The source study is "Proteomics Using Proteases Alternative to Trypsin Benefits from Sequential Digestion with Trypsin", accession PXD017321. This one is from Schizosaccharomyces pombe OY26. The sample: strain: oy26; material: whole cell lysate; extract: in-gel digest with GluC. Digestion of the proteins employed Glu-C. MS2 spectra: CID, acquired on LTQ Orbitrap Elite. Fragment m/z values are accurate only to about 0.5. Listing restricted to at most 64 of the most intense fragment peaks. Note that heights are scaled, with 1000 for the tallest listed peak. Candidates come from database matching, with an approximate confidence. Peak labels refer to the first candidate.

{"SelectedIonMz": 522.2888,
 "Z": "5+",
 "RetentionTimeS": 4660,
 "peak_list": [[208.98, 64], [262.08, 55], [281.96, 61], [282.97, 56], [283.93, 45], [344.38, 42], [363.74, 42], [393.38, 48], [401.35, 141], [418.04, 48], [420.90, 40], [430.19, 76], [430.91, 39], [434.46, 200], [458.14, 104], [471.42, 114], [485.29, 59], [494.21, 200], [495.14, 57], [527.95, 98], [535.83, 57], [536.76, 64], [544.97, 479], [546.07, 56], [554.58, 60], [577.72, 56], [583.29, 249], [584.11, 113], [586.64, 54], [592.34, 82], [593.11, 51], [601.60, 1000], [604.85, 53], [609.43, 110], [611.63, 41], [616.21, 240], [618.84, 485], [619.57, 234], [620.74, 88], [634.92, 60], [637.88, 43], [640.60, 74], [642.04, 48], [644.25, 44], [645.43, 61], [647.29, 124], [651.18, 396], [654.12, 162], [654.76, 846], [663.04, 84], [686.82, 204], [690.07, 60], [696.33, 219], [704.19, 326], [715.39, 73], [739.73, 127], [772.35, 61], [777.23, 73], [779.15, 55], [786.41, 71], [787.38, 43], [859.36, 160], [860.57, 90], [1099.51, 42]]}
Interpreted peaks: {"601.60": "y10^2+", "654.76": "b13^2+", "618.84": "b12^2+", "544.97": "y9^2+", "651.18": "y11^2+", "704.19": "b14^2+", "583.29": "b11^2+", "696.33": "y19^3+", "686.82": "y12^2+", "494.21": "y8^2+ or a5", "859.36": "y7", "458.14": "y12^3+", "430.19": "y7^2+", "208.98": "b2", "772.35": "y6", "779.15": "y15^2+"}
Peptide: HAALEPRYLGGAAVITKSFARIHE
ID confidence: 0.99
Other candidates: none close
Precursor mass error: -0.2 ppm
Backbone bonds with an ion: 10 of 23
Taxon: Schizosaccharomyces pombe
Neutral mass: 2606.408 Da